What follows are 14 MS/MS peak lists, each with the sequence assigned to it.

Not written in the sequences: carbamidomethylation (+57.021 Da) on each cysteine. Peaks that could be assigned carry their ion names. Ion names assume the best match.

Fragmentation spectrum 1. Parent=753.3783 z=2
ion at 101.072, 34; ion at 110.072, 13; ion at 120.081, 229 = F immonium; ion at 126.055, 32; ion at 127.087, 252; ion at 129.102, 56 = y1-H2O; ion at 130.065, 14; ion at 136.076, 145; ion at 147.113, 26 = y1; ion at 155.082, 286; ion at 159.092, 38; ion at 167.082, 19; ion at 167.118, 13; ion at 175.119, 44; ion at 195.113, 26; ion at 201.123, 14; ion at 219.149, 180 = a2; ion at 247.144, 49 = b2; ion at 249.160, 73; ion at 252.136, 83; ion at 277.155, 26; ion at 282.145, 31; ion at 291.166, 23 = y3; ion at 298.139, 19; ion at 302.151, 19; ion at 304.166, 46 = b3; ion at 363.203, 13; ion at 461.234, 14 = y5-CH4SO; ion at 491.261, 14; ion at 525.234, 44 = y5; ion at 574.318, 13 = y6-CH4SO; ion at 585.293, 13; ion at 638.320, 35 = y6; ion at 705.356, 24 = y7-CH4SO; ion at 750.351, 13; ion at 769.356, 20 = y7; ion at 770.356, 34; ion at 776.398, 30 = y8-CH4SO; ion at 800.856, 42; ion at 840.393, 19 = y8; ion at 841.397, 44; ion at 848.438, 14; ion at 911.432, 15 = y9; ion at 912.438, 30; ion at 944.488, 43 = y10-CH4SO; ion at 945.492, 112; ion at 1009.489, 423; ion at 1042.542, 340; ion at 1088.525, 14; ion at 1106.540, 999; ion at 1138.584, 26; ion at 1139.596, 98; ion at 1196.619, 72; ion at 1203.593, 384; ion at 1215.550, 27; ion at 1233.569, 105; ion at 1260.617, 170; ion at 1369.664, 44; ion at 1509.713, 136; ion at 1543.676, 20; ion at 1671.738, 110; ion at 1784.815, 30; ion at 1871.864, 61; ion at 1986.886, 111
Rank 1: FVGPPPAAMLSM[+15.9949]GSK [90%]
Backbone bonds with an ion: 9 of 14

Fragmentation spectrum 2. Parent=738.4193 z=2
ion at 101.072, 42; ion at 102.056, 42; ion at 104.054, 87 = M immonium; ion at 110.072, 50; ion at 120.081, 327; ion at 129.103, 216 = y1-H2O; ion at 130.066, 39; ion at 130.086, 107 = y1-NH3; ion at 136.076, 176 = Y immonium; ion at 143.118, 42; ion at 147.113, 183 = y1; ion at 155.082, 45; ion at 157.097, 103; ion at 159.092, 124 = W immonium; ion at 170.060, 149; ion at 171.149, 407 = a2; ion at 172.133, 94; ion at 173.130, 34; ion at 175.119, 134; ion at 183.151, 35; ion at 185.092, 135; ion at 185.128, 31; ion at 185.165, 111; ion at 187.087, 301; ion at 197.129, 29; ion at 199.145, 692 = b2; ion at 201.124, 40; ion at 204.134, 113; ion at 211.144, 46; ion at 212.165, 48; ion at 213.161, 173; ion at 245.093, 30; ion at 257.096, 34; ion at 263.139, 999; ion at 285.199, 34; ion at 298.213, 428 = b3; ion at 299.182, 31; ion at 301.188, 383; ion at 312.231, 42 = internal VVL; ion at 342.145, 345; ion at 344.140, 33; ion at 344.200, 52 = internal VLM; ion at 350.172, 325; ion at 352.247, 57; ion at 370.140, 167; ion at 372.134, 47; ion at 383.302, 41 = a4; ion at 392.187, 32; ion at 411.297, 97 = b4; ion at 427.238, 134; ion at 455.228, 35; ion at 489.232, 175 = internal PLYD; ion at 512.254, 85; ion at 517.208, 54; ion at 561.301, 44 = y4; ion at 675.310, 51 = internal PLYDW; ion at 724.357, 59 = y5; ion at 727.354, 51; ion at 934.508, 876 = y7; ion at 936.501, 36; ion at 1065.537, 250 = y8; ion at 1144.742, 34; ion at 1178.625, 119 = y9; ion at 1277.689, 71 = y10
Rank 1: VVVLMPLYDWLK [99%]
Backbone bonds with an ion: 7 of 11

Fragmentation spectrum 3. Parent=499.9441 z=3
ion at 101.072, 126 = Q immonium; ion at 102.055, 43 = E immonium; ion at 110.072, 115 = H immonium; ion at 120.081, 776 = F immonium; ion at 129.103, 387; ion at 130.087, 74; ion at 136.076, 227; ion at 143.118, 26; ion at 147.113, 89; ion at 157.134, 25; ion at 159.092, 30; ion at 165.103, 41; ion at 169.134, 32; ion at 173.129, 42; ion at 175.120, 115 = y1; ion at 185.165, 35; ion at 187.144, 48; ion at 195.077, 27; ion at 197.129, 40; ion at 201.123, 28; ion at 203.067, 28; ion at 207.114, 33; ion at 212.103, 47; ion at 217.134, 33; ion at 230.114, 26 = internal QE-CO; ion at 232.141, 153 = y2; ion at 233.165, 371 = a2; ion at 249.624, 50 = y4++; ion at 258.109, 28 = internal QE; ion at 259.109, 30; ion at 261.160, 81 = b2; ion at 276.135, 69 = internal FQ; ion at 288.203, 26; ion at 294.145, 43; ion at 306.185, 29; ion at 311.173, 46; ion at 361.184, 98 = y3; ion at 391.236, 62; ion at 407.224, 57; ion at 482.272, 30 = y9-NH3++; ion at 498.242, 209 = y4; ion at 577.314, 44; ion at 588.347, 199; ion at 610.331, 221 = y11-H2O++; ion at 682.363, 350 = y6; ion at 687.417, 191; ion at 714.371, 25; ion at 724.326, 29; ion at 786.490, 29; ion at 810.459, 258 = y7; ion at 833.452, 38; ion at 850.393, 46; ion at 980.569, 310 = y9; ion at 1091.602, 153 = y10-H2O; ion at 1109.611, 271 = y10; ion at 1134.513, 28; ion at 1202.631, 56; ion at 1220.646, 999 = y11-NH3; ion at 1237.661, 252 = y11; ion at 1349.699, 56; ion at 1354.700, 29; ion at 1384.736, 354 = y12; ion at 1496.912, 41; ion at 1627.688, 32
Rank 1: LFQEGLKALHEGR [99%]
Backbone bonds with an ion: 10 of 12

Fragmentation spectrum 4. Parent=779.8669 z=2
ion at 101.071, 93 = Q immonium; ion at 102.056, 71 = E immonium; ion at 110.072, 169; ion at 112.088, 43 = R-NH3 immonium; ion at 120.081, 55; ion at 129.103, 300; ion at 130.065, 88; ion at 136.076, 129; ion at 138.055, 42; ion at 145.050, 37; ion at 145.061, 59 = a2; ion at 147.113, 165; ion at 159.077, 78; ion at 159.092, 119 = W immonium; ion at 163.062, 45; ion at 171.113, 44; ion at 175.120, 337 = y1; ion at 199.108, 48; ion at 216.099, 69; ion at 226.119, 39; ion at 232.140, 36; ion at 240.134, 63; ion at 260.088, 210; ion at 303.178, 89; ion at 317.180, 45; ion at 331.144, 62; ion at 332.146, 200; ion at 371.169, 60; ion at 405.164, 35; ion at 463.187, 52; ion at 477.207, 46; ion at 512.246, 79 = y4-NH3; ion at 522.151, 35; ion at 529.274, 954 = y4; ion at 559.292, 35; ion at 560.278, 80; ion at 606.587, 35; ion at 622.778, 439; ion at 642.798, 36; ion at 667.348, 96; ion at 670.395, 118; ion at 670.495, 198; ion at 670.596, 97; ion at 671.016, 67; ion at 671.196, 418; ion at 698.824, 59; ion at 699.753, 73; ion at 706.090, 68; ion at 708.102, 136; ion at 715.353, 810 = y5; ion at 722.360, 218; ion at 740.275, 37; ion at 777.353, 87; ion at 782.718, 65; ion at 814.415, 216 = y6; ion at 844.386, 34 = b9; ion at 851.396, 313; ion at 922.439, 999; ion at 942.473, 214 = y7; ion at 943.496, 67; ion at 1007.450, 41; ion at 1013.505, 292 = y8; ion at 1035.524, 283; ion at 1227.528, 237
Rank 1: GDTGSQAQVWPQER [90%]
Backbone bonds with an ion: 6 of 13

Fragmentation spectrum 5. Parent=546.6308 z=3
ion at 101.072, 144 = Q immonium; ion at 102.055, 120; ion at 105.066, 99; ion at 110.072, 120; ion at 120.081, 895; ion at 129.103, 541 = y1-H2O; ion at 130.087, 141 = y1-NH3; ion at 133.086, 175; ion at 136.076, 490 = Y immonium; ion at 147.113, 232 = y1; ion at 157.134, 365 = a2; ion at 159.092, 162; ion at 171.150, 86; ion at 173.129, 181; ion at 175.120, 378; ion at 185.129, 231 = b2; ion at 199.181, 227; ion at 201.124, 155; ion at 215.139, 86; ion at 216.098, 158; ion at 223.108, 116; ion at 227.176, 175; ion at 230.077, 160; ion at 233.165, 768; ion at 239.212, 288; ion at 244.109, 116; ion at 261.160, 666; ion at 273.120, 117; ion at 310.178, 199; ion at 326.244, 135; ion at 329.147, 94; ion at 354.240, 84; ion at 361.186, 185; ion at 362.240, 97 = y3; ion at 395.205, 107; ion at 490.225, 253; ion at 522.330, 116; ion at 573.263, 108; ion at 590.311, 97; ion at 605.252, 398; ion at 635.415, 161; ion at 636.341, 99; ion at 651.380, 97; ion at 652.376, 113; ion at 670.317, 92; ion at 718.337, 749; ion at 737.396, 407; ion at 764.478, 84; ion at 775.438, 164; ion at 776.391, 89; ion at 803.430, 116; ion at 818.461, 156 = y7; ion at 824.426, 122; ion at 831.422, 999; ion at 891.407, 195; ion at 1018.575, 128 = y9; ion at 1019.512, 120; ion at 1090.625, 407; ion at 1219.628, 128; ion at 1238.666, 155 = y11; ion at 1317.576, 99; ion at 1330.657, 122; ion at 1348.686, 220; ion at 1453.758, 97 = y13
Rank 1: LASQGYSLDDLLSKK [90%]
Backbone bonds with an ion: 6 of 14

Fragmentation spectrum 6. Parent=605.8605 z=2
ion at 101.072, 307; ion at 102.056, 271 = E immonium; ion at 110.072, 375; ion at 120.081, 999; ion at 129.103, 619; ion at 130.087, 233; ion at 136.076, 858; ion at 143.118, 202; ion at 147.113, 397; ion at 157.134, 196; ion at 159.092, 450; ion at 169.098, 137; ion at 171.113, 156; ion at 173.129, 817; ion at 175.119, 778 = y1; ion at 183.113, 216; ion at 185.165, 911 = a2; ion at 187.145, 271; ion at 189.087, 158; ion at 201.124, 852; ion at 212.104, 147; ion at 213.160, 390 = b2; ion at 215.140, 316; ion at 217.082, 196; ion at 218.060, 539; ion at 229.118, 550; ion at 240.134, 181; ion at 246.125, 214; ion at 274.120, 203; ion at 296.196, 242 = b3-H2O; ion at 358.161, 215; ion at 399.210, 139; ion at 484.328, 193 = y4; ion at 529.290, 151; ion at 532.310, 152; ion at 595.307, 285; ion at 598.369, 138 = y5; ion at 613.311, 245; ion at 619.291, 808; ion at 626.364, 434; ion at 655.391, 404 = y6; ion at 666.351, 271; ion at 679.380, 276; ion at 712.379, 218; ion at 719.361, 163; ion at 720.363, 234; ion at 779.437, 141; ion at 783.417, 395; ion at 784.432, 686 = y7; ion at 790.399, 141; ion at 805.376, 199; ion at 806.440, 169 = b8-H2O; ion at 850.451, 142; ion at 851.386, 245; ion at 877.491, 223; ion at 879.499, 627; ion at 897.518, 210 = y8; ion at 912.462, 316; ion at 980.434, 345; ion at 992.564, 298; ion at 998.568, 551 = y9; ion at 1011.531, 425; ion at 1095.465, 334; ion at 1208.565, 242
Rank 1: VLTLEGNPVLR [99%]
Backbone bonds with an ion: 7 of 10

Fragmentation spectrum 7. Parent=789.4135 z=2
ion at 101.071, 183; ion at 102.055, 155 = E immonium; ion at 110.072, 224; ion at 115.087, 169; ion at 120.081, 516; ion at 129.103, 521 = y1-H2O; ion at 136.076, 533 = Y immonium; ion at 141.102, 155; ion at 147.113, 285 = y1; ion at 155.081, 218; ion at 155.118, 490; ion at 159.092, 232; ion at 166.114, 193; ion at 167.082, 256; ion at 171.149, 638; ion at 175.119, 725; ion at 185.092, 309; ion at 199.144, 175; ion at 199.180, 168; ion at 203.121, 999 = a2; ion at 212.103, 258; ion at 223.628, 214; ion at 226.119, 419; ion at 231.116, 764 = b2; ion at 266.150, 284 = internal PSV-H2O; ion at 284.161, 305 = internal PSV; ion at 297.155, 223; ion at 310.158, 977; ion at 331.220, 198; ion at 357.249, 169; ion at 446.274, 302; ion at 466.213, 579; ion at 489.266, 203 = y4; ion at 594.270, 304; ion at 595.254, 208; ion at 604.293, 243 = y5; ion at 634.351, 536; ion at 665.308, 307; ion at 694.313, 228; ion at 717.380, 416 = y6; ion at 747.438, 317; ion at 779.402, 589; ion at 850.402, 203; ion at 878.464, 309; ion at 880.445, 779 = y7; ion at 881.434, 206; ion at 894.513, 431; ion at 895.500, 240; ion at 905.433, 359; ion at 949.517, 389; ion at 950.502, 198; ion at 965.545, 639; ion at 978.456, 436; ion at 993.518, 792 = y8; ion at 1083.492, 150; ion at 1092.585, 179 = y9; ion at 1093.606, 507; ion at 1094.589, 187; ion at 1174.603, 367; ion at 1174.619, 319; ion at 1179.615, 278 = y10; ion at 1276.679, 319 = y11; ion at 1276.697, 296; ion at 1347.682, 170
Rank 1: VMAPSVIYIDNVEK [99%]
Backbone bonds with an ion: 10 of 13

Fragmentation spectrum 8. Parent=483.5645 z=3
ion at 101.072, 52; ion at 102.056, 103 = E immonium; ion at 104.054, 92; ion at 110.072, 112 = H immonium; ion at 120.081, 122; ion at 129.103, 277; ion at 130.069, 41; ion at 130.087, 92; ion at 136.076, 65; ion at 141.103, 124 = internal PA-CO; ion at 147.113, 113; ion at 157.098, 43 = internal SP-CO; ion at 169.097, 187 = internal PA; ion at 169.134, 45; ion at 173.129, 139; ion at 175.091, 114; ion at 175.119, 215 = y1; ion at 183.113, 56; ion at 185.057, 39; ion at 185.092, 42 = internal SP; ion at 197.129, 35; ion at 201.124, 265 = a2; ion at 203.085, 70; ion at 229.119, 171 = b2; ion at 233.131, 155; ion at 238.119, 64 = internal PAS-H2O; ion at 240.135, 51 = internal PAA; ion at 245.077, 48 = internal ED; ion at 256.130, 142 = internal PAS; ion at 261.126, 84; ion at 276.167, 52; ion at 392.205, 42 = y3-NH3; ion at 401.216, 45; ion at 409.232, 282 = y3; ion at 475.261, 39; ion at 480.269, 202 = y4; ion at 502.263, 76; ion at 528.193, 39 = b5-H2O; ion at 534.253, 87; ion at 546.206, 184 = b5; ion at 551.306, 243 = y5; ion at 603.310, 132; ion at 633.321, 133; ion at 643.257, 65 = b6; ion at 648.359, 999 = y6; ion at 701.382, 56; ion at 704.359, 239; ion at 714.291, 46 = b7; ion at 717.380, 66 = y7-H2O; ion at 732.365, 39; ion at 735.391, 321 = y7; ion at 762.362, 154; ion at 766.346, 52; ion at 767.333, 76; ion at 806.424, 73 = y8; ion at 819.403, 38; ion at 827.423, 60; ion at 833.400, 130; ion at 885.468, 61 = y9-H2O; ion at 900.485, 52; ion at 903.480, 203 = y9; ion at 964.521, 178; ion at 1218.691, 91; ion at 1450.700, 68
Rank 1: VEDSDPASPAAPHR [99%]
Backbone bonds with an ion: 9 of 13

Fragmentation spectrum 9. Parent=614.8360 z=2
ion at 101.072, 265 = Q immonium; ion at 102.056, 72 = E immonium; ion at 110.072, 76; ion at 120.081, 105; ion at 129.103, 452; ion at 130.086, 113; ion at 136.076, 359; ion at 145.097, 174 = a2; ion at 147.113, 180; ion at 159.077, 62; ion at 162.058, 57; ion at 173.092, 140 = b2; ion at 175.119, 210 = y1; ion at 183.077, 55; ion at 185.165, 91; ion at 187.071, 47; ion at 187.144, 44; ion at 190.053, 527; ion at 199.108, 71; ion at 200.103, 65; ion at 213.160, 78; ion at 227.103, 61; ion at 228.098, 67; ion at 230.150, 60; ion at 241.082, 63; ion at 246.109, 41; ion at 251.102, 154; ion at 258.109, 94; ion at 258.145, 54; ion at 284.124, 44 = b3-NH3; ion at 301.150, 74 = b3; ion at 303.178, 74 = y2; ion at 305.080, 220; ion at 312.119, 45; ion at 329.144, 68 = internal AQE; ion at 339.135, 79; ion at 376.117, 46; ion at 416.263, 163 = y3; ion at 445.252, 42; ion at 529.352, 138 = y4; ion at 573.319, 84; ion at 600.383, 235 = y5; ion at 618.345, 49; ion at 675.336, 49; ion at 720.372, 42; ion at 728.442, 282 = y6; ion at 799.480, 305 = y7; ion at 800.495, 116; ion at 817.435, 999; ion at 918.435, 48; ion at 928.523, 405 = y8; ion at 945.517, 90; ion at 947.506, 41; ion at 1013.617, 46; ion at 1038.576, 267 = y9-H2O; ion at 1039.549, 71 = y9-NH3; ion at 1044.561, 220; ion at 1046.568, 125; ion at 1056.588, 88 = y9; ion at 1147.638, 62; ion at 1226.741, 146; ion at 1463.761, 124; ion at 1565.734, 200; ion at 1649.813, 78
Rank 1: TAQEAQALLQR [99%]
Backbone bonds with an ion: 9 of 10

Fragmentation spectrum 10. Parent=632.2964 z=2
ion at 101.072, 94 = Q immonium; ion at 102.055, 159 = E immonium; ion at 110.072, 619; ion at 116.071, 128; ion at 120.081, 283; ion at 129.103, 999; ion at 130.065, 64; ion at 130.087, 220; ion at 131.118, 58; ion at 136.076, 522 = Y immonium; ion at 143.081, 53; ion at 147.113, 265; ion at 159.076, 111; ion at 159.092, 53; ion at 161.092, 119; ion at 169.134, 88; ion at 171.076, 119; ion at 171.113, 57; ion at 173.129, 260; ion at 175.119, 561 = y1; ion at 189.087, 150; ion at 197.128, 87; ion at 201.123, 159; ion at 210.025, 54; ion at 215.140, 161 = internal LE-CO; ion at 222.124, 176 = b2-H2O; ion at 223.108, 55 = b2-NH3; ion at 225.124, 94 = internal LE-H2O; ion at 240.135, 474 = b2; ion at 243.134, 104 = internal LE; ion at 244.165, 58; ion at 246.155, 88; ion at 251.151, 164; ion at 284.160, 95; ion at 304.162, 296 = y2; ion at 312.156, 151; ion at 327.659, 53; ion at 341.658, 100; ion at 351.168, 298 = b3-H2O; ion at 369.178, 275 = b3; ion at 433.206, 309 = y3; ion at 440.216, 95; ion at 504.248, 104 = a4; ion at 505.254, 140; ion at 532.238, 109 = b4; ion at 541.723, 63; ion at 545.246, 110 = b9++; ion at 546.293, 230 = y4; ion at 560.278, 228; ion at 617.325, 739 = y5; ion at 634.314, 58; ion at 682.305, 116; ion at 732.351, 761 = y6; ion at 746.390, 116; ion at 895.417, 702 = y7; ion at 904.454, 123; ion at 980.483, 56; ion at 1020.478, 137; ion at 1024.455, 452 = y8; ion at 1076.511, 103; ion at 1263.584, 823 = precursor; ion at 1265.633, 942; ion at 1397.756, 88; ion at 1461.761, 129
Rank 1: [-17.0265]-QKEYDALEER [99%]
Backbone bonds with an ion: 8 of 9

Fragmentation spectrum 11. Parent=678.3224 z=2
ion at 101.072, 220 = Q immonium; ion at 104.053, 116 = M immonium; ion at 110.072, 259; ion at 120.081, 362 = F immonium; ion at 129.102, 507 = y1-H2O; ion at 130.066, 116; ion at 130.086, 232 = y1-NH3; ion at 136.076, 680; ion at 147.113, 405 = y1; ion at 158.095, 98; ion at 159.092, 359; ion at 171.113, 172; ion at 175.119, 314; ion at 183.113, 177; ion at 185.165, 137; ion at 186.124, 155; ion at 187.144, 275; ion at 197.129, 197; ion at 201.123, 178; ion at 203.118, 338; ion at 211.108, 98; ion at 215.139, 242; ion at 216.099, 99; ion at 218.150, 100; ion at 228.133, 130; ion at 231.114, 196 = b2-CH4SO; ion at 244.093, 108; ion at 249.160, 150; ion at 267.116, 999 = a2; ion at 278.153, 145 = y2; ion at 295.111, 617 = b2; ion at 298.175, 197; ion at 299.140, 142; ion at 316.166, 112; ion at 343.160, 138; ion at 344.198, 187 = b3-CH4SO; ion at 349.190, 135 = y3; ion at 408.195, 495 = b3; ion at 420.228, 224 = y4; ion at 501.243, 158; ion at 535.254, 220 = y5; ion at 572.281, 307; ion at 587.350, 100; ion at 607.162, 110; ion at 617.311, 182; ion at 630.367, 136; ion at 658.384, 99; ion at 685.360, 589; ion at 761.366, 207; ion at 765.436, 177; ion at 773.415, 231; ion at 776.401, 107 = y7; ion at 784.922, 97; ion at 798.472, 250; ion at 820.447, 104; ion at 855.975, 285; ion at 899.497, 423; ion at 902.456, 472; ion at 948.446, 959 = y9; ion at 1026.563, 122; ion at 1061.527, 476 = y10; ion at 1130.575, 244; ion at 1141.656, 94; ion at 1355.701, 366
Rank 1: M[+15.9949]FLGDQLDAAMK [99%]
Backbone bonds with an ion: 8 of 11

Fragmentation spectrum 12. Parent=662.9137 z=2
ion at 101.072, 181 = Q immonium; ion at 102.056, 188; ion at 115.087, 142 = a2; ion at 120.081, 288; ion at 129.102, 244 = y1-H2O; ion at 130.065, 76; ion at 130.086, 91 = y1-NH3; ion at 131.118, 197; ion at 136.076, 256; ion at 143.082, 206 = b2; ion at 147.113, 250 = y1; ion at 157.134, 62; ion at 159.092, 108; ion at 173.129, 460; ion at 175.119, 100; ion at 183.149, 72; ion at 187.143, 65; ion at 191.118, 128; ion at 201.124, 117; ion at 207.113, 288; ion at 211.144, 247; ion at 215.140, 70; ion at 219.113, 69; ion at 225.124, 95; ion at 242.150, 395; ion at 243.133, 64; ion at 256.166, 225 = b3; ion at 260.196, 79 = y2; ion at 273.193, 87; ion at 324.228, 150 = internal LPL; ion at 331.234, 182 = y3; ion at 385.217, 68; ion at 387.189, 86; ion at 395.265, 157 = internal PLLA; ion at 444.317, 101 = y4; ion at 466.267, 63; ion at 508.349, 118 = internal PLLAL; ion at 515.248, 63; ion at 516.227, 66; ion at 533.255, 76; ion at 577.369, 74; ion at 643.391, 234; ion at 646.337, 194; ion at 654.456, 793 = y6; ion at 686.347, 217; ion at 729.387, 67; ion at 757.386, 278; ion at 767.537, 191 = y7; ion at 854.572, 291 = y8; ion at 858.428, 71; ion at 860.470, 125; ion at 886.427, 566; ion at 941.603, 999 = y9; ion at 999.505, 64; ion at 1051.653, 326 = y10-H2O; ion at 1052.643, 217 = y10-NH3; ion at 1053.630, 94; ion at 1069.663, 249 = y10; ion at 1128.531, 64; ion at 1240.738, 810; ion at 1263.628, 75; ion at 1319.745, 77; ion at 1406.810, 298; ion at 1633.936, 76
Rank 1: AALQSSLPLLALK [99%]
Backbone bonds with an ion: 10 of 12

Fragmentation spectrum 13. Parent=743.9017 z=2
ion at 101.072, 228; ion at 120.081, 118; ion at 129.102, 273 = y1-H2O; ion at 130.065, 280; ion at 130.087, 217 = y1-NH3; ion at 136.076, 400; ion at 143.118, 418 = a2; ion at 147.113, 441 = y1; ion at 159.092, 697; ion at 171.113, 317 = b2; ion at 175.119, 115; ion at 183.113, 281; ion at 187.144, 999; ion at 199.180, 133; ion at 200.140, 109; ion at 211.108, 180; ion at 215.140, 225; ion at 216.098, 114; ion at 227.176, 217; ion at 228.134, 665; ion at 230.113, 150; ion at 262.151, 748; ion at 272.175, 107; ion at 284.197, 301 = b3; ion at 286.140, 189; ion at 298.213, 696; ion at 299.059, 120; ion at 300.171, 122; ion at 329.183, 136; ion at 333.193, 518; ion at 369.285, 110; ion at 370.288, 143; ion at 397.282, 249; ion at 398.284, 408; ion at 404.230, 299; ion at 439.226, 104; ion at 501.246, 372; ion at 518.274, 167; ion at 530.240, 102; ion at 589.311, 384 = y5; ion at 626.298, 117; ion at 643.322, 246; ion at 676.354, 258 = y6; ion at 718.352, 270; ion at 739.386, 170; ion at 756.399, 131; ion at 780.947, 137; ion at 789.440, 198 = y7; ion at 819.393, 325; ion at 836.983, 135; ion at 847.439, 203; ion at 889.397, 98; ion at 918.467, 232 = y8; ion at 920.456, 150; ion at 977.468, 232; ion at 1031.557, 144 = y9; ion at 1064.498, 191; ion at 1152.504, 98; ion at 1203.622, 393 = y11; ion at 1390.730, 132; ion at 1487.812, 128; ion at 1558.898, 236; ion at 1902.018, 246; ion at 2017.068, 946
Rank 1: GILGDLEISEAEIK [98%]
Backbone bonds with an ion: 8 of 13

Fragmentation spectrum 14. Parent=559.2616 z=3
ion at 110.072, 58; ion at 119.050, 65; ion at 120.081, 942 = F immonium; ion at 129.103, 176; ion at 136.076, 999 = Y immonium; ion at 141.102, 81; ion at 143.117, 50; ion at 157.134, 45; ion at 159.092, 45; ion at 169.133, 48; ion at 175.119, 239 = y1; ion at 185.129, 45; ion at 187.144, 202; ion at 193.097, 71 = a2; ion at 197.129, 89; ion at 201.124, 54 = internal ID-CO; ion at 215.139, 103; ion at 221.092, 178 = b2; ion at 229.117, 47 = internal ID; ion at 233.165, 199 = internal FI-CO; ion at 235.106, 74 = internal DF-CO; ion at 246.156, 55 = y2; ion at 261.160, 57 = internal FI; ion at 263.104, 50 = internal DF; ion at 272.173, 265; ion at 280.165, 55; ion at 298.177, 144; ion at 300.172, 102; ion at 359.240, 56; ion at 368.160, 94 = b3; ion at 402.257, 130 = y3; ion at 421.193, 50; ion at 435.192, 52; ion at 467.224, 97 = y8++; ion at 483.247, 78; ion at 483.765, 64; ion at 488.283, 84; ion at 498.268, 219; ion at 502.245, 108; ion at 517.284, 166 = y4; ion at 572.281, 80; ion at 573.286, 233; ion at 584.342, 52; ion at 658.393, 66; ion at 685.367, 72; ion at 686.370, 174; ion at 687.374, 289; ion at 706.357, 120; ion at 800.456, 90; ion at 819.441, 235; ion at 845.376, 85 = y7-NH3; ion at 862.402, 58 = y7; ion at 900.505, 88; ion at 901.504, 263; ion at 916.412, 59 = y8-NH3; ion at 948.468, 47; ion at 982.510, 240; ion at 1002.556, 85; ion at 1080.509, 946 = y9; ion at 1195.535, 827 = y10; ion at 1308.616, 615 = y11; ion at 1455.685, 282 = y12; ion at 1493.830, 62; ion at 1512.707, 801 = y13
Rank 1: YGFIDFATEDDRAR [99%]
Backbone bonds with an ion: 11 of 13

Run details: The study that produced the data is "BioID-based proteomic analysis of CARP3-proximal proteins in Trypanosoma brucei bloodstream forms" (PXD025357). Taxonomy: Trypanosoma brucei. Protease used: trypsin. Measured on Q Exactive. Multiply charged fragments may be listed at their singly charged m/z, since the data were charge-deconvoluted.